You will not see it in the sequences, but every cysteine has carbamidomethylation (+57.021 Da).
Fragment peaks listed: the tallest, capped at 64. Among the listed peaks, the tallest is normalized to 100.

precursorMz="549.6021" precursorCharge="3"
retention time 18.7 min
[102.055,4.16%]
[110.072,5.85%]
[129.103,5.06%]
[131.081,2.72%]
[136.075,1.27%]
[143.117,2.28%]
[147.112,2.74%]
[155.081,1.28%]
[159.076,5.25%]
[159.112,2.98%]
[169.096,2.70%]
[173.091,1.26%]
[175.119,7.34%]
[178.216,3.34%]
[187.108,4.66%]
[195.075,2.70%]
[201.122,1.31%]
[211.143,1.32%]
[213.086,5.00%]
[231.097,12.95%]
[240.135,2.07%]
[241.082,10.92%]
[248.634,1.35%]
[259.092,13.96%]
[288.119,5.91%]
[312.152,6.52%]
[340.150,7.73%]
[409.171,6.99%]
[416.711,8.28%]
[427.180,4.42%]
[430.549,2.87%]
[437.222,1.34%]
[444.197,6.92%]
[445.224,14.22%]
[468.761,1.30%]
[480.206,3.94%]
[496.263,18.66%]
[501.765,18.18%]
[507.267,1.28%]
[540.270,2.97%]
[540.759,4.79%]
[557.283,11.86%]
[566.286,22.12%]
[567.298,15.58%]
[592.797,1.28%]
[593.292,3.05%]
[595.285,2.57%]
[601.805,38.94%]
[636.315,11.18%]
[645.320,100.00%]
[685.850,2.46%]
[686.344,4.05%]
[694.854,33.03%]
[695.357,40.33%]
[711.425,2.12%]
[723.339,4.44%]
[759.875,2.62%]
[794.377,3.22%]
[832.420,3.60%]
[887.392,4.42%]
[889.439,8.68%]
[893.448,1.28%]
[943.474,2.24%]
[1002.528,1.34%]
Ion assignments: 175.12 -> y1 +R, 496.26 -> y4 +PSH, 248.63 -> y4++, 567.30 -> y5 +A, 695.36 -> y6 +Q, 832.42 -> y7 +H, 416.71 -> y7++, 889.44 -> y8 +G, 445.22 -> y8++, 1002.53 -> y9 +L, 501.77 -> y9++, 566.29 -> y10++ +E, 601.81 -> y11++ +A, 645.32 -> y12++ +S, 430.55 -> y12+++, 694.85 -> y13++ +V, 259.09 -> b2 +EE, 557.28 -> y10-H2O++, 592.80 -> y11-H2O++, 593.29 -> y11-NH3++, 636.32 -> y12-H2O++, 685.85 -> y13-H2O++, 686.34 -> y13-NH3++, 241.08 -> b2-H2O, 340.15 -> b3-H2O, 427.18 -> b4-H2O, 102.06 -> a1, 231.10 -> a2, 131.08 -> internal-SA-CO, 159.08 -> internal-SA, 159.11 -> internal-VS-CO, 169.10 -> internal-AP, 187.11 -> internal-VS, 288.12 -> internal-SAE, 110.07 -> Imm-H
Ranking:
  EEVSAELGHQAPSHR: almost certain
Chemical formula: C68H107N23O25
Calculated mass: 1645.7808 Da
Bond coverage: 11 of 14
Peptide ends: one end was not made by the enzyme

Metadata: The spectra come from Orbitrap Fusion ETD, and fragmentation was by HCD. Origin: chemical peptide synthesis.